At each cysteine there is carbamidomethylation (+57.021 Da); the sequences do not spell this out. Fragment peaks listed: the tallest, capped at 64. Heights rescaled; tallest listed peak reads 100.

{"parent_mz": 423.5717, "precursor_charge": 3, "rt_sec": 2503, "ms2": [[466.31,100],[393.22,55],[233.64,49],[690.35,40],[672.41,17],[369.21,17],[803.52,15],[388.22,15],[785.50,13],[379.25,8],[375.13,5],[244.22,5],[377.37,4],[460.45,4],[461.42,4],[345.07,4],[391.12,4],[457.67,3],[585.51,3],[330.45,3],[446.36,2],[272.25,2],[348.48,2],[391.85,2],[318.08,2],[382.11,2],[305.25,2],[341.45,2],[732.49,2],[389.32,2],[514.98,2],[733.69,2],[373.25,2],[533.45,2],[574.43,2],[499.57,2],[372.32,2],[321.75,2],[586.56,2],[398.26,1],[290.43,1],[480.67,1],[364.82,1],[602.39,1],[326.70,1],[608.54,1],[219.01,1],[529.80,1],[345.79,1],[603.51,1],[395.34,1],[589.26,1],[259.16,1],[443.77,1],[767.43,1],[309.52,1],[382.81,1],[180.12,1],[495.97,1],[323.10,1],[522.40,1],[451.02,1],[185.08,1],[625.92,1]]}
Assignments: 272.25 y2; 369.21 y3; 466.31 y4; 233.64 y4(2+); 690.35 b6; 803.52 b7; 672.41 b6-H2O; 785.50 b7-H2O; 393.22 b7-H2O(2+)
Plausible peptides:
- TPQVYTIPPPR [almost certain]
Modified residues: none; Molecular formula: C59H93N15O16; Theoretical neutral mass: 1267.6925 Da; Error: +0.6 ppm; Explained intensity: 70%; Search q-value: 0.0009; Neutral mass: 1267.693 Da; Order not shown by the fragments: T1-T6, P10-R11

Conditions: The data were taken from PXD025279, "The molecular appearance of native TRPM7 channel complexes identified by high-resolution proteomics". The digesting enzyme was trypsin. Measurements were performed with LTQ Orbitrap Elite as the instrument. Fragments were measured at unit resolution, so match them within 0.5 m/z.